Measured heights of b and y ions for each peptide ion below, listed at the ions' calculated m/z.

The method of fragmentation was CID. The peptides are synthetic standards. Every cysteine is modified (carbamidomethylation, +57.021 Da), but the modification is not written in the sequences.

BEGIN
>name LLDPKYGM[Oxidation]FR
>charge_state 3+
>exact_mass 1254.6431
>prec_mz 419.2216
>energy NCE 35
Ion m/z    intensity  assignment
175.119    1          y1
227.175    13         b2
235.115    1          y3++
263.626    1          y4++
284.179    1          b5++
322.187    1          y2
342.202    21         b3
345.157    1          y5++
365.710    1          b6++
394.221    1          b7++
409.205    2          y6++
439.255    1          b4
457.731    70         y7++
467.739    1          b8++
469.223    1          y3
515.245    100        y8++
526.244    1          y4
541.273    1          b9++
567.350    1          b5
571.787    13         y9++
689.308    2          y5
730.413    1          b6
787.435    1          b7
817.403    1          y6
914.455    1          y7
END

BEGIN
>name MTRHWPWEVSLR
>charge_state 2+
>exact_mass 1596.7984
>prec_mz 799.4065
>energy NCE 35
Ion m/z    intensity  assignment
233.095    1          b2
288.203    12         y2
375.235    8          y3
389.197    24         b3
395.216    1          y6++
405.197    2          b6++
443.743    1          y7++
474.303    43         y4
498.237    5          b7++
526.255    12         b4
562.758    19         b8++
603.346    11         y5
605.312    6          y9++
612.293    9          b9++
655.809    15         b10++
683.362    13         y10++
712.335    42         b5
712.351    42         b11++
733.886    7          y11++
789.425    7          y6
809.388    3          b6
886.478    100        y7
995.467    9          b7
1072.557   47         y8
1124.509   46         b8
1209.616   82         y9
1223.578   8          b9
1310.610   3          b10
1365.717   1          y10
1423.694   22         b11
1466.765   1          y11
END

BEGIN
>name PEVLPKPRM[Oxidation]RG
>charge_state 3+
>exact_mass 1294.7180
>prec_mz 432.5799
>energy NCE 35
Ion m/z    intensity  assignment
190.092    1          y3++
227.103    15         b2
232.140    1          y2
268.142    1          y4++
316.668    1          y5++
326.171    7          b3
332.705    1          b6++
379.176    1          y3
380.716    1          y6++
381.231    1          b7++
439.255    1          b4
459.282    1          b8++
485.784    21         y8++
532.800    1          b9++
535.277    100        y4
535.319    100        y9++
599.840    26         y10++
610.850    1          b10++
632.330    1          y5
664.403    1          b6
760.425    1          y6
761.456    1          b7
857.477    1          y7
970.561    1          y8
END

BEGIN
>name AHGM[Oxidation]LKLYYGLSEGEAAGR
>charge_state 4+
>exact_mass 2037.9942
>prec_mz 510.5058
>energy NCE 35
Ion m/z    intensity  assignment
152.092    1          y3++
175.119    3          y1
207.084    4          b4++
209.103    1          b2
232.140    22         y2
252.132    2          y5++
256.479    1          b7+++
263.626    1          b5++
266.125    2          b3
280.643    12         y6++
303.178    41         y3
327.673    2          b6++
345.164    8          y7++
365.188    3          b9+++
374.215    51         y4
384.195    3          b10+++
384.215    3          b7++
388.680    22         y8++
413.160    5          b4
421.890    14         b11+++
445.222    15         y9++
450.901    21         b12+++
473.733    7          y10++
493.915    23         b13+++
503.257    18         y5
505.260    7          y14+++
512.922    1          b14+++
526.244    3          b5
547.279    8          b9++
555.265    3          y11++
555.936    44         b15+++
560.279    51         y6
575.789    15         b10++
579.615    83         b16+++
591.966    11         y16+++
610.973    3          y17+++
632.331    100        b11++
636.796    10         y12++
654.339    3          b6
656.660    7          y18+++
675.847    37         b12++
689.321    9          y7
693.338    2          y13++
740.369    47         b13++
757.386    3          y14++
767.423    1          b7
768.879    21         b14++
776.353    4          y8
833.401    27         b15++
889.437    1          y9
904.438    1          b17++
915.956    1          y17++
930.487    1          b8
984.486    1          y18++
1093.550   1          b9
1150.571   1          b10
1263.655   1          b11
END

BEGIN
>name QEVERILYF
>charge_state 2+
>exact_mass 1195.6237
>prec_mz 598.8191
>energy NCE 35
Ion m/z    intensity  assignment
166.086    1          y1
258.108    6          b2
329.150    100        y2
356.213    4          y5++
357.177    4          b3
378.206    1          b6++
420.734    3          y6++
434.748    12         b7++
442.234    8          y3
470.269    3          y7++
486.219    2          b4
516.280    91         b8++
534.790    1          y8++
555.318    5          y4
642.321    4          b5
711.419    12         y5
755.405    12         b6
840.461    13         y6
868.489    75         b7
939.530    22         y7
1031.552   11         b8
1068.572   1          y8
END

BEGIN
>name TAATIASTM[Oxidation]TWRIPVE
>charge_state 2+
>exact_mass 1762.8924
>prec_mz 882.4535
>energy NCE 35
Ion m/z    intensity  assignment
247.129    1          y2
344.182    35         y3
345.177    5          b4
457.266    21         y4
458.261    4          b5
524.268    1          y8++
529.298    1          b6
613.367    24         y5
616.330    1          b7
618.308    1          y10++
654.324    17         b12++
710.866    13         b13++
717.378    1          b8
759.393    12         b14++
760.893    1          y13++
796.411    1          y14++
799.446    11         y6
808.927    21         b15++
864.413    4          b9
900.494    4          y7
965.461    3          b10
1047.529   3          y8
1148.577   3          y9
1151.540   7          b11
1235.609   5          y10
1306.646   6          y11
1307.641   41         b12
1420.725   100        b13
1520.778   1          y13
1591.815   1          y14
1616.846   1          b15
END

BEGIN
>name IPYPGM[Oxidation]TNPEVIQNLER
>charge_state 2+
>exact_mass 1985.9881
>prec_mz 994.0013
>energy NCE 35
Ion m/z    intensity  assignment
304.162    1          y2
374.207    3          b3
417.246    1          y3
471.260    1          b4
528.282    1          b5
531.289    4          y4
549.301    1          y9++
606.323    1          y10++
659.347    11         y5
675.317    1          b6
730.364    1          y12++
758.875    2          y13++
772.431    15         y6
776.365    4          b7
807.401    100        y14++
871.500    9          y7
890.408    8          b8
1000.542   2          y8
1097.595   46         y9
1116.503   2          b10
1211.638   9          y10
1215.571   6          b11
1312.686   10         y11
1328.656   4          b12
1456.714   1          b13
1459.721   1          y12
1516.742   2          y13
1570.757   1          b14
1613.795   13         y14
1683.841   1          b15
1776.859   4          y15
1812.884   3          b16
END